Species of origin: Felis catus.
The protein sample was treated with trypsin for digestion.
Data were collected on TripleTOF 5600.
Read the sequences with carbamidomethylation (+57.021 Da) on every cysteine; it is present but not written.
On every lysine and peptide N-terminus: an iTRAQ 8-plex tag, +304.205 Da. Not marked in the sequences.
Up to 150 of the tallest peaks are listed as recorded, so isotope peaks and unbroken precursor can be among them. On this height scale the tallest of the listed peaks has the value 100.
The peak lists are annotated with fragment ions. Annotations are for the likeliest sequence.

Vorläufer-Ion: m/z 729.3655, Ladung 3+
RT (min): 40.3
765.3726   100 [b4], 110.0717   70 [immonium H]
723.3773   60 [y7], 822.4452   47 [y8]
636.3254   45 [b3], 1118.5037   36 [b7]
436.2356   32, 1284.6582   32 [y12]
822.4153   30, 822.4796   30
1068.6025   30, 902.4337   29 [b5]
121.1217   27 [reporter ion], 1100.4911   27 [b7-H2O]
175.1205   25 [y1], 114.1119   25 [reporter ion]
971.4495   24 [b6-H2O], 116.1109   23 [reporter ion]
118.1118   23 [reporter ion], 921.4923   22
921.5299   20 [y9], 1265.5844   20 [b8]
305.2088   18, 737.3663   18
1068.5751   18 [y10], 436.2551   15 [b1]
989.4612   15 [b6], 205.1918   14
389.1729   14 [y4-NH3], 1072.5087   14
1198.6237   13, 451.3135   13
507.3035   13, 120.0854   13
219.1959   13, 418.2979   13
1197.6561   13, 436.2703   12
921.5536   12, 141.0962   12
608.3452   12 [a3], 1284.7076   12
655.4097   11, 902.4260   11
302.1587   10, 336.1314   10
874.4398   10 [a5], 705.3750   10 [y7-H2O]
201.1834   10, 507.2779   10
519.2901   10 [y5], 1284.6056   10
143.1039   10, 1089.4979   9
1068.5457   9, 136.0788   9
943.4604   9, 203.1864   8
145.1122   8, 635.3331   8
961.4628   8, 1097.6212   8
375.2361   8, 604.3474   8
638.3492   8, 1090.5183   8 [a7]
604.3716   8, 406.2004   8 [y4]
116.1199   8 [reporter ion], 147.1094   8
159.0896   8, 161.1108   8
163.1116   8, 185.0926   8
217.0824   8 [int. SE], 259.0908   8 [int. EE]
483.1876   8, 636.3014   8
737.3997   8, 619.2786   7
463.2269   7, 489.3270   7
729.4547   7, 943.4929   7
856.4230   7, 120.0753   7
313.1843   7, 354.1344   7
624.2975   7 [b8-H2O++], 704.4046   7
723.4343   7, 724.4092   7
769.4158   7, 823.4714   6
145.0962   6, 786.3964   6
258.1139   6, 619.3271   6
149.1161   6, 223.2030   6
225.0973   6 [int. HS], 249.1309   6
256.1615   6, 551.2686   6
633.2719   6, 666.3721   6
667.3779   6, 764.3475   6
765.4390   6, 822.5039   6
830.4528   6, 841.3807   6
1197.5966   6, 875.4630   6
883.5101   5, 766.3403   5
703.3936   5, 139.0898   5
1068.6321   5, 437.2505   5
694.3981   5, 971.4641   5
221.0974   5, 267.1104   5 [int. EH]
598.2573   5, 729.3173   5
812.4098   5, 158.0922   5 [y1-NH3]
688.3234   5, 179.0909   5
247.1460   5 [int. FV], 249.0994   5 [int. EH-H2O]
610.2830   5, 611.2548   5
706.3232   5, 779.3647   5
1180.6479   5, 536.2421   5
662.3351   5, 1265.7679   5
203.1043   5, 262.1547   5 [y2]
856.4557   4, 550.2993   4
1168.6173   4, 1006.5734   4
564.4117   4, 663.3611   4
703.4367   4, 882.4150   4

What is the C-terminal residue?
Arginine (R).

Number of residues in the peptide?
It contains 17 residues.

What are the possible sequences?
1. MAEEHSEFVVGFISGSR (0.99)